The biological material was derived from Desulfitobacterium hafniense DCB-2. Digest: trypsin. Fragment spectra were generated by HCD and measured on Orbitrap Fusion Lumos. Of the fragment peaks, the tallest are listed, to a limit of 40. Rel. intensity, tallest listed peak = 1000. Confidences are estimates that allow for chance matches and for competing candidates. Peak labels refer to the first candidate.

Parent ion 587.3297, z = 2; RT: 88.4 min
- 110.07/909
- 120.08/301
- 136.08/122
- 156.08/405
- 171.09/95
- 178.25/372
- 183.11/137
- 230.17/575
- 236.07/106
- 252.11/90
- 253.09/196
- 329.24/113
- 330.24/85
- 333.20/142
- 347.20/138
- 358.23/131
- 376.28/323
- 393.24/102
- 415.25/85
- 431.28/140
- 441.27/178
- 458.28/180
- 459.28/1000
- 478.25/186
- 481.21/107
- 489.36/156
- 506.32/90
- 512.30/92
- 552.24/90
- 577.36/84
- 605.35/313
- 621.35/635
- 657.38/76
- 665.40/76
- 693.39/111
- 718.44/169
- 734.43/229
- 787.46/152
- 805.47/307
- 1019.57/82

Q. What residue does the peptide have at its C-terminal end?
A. It is histidine (H).

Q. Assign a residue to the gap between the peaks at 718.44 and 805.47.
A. A gap of 87.03 fits serine (S), residue mass 87.03.

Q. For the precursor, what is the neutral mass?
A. First m/z − 1.00728, then × 2: 1172.645 Da.

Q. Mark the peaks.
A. immonium H at 110.07 | immonium F at 120.08 | y1 at 156.08 | intact tag at 230.17 | y2-H2O at 252.11 | y2-NH3 at 253.09 | b1 at 329.24 | b2 at 458.28 | a3 at 577.36 | b3 at 605.35 | b4 at 718.44 | b5-H2O at 787.46 | b5 at 805.47

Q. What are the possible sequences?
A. (+229.16)-VEFLSVNH
Conf.: almost certain, 99%

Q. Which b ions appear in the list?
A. b1, b2, b3, b4 and b5.

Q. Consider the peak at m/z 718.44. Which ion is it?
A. The identity of the m/z 718.44 peak is b4: the first 4 residues (VEFL), charge 1+.

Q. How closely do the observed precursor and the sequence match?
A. Compared with the calculated m/z (587.3269), the error amounts to +4.8 ppm.